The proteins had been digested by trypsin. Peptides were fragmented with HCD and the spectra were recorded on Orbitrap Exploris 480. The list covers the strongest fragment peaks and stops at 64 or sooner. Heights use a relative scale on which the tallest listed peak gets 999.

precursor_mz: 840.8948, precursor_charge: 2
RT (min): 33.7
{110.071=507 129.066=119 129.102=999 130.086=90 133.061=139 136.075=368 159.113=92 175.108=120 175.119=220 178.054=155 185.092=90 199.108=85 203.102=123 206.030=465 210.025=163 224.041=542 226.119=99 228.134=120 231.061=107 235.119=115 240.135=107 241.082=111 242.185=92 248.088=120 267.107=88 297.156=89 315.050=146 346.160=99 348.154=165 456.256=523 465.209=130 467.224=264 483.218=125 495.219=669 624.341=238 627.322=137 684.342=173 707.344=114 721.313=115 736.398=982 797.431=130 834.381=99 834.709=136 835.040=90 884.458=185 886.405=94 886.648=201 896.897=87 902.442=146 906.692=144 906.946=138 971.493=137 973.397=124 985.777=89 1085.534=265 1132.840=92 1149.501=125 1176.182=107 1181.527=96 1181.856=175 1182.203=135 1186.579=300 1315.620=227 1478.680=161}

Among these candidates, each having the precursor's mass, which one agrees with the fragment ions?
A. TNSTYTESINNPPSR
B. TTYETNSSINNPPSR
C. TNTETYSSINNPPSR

TTYETNSSINNPPSR, labeled B. b and y ions with a match: 5 for A, 11 for B and 6 for C.

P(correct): 0.99
Interpreted peaks: y4 (456.256) | imm Y (136.075) | y11 (1186.579) | y10 (1085.534) | y12 (1315.620) | y1 (175.119) | y8 (884.458) | y6 (684.342) | b3-H2O (348.154) | y13 (1478.680) | y9 (971.493) | y7 (797.431) | b2 (203.102) | a2 (175.108) | b2-H2O (185.092)